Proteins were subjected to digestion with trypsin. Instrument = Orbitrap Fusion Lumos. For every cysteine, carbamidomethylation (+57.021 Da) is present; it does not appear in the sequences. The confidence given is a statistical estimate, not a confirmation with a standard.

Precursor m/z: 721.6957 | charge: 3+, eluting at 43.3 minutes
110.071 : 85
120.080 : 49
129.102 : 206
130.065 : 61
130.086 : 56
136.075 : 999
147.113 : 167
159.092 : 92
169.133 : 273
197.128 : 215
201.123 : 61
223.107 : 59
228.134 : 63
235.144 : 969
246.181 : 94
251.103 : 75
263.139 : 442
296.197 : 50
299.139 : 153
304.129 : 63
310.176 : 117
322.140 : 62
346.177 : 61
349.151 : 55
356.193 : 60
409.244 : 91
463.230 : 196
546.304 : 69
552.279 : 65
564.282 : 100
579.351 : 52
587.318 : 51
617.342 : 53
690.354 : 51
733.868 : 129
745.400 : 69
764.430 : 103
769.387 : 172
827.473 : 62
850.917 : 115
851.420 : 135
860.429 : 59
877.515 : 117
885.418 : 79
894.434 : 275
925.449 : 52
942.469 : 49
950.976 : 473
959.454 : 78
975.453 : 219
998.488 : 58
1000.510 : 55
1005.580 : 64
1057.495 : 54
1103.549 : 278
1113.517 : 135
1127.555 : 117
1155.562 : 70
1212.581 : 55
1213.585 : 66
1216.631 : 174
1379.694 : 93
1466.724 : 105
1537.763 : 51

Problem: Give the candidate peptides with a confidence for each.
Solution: YVLSYASYIKDDQAGGWVK, 0.99

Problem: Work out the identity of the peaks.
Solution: Y immonium (136.075); a2 (235.144); y17++ (950.976); b2 (263.139); y10 (1103.549); y16++ (894.434); y9 (975.453); y1-H2O (129.102); y11 (1216.631); y14++ (769.387); y1 (147.113); y15++ 13C (851.420); y13++ (733.868); y15++ (850.917); y13 (1466.724); y2 (246.181); y12 (1379.694); W immonium (159.092); b17++ (959.454); internal SY (251.103); y7 (745.400); y5 (546.304); y10++ (552.279); internal SYA-H2O (304.129); internal SYA (322.140); internal LS (201.123); y8 (860.429); internal SY-CO (223.107); y1-NH3 (130.086); y18++ (1000.510); y6 (617.342); y14 (1537.763); y12++ (690.354); y17-NH3++ (942.469)

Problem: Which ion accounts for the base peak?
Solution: m/z 136.075 is assigned as Y immonium, that is, the immonium ion of tyrosine.

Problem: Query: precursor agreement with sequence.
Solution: The theoretical m/z is 721.6967, which gives an error of -1.5 ppm.

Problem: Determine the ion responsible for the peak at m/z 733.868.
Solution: The identity of the m/z 733.868 peak is y13++: the last 13 residues (SYIKDDQAGGWVK), charge 2+.

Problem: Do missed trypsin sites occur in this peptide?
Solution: Missed sites: 1, after K10.